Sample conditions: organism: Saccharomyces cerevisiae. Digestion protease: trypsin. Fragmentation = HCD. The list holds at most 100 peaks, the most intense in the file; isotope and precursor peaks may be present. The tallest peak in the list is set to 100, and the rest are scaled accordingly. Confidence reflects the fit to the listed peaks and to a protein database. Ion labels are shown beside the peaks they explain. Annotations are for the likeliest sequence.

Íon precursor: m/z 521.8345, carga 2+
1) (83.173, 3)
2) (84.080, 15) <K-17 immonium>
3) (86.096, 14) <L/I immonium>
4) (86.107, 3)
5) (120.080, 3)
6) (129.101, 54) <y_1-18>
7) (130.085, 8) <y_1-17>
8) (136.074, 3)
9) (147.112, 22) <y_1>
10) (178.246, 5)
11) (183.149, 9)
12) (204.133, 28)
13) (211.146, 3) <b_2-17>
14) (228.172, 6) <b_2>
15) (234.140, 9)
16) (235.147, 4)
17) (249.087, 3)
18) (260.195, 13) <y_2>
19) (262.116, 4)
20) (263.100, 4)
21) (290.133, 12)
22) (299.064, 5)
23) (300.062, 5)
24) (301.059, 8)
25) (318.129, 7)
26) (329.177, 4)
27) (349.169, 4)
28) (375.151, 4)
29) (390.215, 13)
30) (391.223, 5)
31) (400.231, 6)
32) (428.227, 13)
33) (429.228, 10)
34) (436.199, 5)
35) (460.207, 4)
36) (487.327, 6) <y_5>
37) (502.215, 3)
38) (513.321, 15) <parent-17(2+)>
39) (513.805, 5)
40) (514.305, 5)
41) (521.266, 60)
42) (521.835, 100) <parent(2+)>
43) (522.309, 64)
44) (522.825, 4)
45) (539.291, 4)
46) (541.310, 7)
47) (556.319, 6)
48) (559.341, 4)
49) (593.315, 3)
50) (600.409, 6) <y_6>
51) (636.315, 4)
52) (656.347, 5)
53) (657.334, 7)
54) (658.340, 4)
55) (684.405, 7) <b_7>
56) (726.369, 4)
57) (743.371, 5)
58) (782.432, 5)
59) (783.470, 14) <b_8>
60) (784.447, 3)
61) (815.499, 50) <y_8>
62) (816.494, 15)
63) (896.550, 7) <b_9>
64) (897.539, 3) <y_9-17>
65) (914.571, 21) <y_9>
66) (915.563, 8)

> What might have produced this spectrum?
KVSQIAGVLK
How sure: 99%